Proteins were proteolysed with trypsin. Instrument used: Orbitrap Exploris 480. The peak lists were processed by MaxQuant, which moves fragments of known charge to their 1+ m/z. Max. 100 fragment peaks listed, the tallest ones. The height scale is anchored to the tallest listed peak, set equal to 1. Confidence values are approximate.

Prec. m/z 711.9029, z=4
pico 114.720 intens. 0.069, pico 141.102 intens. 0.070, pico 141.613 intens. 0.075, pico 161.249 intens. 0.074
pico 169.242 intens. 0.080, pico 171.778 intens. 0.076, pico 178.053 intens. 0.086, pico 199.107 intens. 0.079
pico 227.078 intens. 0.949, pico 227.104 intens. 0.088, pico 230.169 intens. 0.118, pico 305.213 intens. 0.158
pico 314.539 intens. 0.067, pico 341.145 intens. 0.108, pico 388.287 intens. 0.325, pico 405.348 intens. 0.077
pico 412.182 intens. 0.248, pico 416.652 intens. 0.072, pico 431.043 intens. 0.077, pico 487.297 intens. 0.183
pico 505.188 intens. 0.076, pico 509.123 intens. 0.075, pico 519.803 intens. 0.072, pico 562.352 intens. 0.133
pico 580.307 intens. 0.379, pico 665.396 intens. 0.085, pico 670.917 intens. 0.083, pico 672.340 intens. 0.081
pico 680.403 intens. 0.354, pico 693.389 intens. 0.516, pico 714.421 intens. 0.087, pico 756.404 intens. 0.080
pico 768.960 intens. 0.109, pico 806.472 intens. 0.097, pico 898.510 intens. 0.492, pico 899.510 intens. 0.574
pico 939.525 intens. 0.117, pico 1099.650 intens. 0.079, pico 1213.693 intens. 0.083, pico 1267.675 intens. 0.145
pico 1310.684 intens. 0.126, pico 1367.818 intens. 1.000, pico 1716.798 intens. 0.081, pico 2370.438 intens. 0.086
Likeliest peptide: (+304.21)-MSAIVEK(+304.21)PAPENAPSNLGVVGR (55%); alternatively (+304.21)-MSAVIEK(+304.21)PAPENAPSNLGVVGR (5%)
Precursor neutral mass: 2843.582 Da
Peak annotations (first sequence):
487.297,y5
714.421,y7
898.510,y9
806.472,b5
1367.818,b7
341.145,internal PEN
412.182,internal APEN
305.213,intact tag